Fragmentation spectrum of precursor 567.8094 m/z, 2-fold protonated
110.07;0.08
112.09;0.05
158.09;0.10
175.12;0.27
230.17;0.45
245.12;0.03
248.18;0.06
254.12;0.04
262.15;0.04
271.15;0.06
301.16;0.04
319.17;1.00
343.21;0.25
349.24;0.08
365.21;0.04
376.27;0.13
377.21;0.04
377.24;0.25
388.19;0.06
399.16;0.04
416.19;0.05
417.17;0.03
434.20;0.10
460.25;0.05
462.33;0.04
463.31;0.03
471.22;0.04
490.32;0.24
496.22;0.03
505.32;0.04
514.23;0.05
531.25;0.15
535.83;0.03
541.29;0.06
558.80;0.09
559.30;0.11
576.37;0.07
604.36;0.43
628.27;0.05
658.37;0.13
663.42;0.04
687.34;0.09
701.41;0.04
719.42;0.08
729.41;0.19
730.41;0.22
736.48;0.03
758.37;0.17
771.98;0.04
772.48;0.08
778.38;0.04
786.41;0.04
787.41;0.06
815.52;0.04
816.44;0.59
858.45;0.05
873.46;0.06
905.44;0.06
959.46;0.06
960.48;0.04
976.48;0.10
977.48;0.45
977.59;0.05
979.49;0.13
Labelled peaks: 112.09 -> Imm-R-NH3 | 158.09 -> y1-NH3+ | 175.12 -> y1+ | 230.17 -> cleaved tag | 245.12 -> y2-NH3+ | 262.15 -> y2+ | 301.16 -> y3-H2O+ | 319.17 -> y3+ | 349.24 -> a1+ | 377.24 -> b1+ | 416.19 -> y4-H2O+ | 417.17 -> y4-NH3+ | 434.20 -> y4+ | 462.33 -> a2+ | 490.32 -> b2+ | 514.23 -> y5-NH3+ | 531.25 -> y5+ | 558.80 -> precursor-H2O++ | 559.30 -> precursor-H2O++ iso1 | 576.37 -> a3+ | 604.36 -> b3+ | 628.27 -> y6-NH3+ | 701.41 -> b4+ | 758.37 -> y7+ | 816.44 -> b5+ | 873.46 -> b6+
Sequence: [+229.1629]-FLNPN[+0.9840]GSR (almost certain)
Modifications: a TMT 6/10/11-plex tag on the N-terminus and deamidation on N5
Calculated mass: 1133.6032 Da
Error: +0.9 ppm
Matched intensity: 60%
Cleavages seen: 7 of 7
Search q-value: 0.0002
Source protein: Cytochrome P450 family 8 subfamily B member 1 (CYP8B1, A0ABI7X064)
Location: 408-415
Organism: Felis catus
Precursor neutral mass: 1133.604 Da
Residues the ladder does not order: none

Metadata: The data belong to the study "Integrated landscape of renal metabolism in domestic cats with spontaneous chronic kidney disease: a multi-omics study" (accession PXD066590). In terms of species, the sample is from Felis catus. Sample details: material: kidney cortex. The digest was prepared with trypsin. The instrument used was Orbitrap Fusion Lumos.